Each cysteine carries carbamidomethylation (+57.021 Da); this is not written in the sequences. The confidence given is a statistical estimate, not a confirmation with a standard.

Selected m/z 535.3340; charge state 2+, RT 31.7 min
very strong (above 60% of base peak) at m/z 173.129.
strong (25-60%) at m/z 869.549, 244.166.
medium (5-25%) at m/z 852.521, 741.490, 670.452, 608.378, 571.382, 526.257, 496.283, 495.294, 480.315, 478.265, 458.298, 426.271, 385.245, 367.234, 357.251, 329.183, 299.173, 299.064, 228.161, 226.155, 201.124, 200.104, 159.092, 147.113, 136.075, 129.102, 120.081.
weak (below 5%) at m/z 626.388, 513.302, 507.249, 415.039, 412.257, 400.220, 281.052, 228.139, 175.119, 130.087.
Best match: TVQAVLTIPK
Reliability: 99%
Close rivals: none
Intensity explained: 72%
Assignments:
129.102 → y1-H2O
130.087 → y1-NH3
147.113 → y1
173.129 → a2
200.104 → internal QA
201.124 → b2
226.155 → y2-H2O
244.166 → y2
299.173 → internal VQA
329.183 → b3
357.251 → y3
385.245 → internal AVLT
400.220 → b4
412.257 → internal QAVL
426.271 → y8-H2O 2+
458.298 → y4
571.382 → y5
670.452 → y6
741.490 → y7
852.521 → y8-NH3
869.549 → y8

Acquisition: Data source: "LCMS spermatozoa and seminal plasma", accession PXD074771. In terms of species, the sample is from Equus caballus. Sample details: material: seminal plasma. Digested with trypsin. The fragmentation method was HCD, and the measurements were made on Q Exactive HF.